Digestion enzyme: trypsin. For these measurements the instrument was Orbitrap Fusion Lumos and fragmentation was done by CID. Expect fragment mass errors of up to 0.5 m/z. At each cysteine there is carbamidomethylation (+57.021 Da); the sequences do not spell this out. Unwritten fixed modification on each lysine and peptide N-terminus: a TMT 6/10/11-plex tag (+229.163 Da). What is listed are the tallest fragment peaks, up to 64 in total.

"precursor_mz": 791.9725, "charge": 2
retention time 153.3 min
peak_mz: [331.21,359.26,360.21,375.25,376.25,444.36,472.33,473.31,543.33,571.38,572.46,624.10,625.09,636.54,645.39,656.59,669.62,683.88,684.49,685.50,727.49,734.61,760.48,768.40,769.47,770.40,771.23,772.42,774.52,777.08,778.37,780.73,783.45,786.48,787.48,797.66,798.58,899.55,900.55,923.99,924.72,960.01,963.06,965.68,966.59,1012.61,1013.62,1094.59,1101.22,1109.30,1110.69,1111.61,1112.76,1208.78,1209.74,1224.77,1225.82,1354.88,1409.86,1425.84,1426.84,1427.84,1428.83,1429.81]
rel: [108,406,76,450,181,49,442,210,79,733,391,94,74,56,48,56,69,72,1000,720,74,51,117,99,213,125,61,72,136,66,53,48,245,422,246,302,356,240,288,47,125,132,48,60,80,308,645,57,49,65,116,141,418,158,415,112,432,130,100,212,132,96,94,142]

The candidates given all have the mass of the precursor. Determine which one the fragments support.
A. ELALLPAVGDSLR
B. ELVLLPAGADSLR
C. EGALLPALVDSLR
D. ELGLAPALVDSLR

ELVLLPAGADSLR, listed as B. The counts of b and y ions that match are 9 for A, 13 for B, 4 for C and 6 for D.

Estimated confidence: almost certain, 99%
Matched peaks: 331.21 is a1 | 359.26 is b1 | 360.21 is b1 13C | 375.25 is y3 | 444.36 is a2 | 472.33 is b2 | 571.38 is b3 | 656.59 is a4 | 684.49 is b4 | 768.40 is y8-H2O | 769.47 is y8-NH3 | 770.40 is y8-NH3 13C | 786.48 is y8 | 787.48 is y8 13C | 797.66 is b5 | 899.55 is y9 | 965.68 is b7 | 1012.61 is y10 | 1094.59 is y11-NH3 | 1111.61 is y11 | 1208.78 is b10 | 1224.77 is y12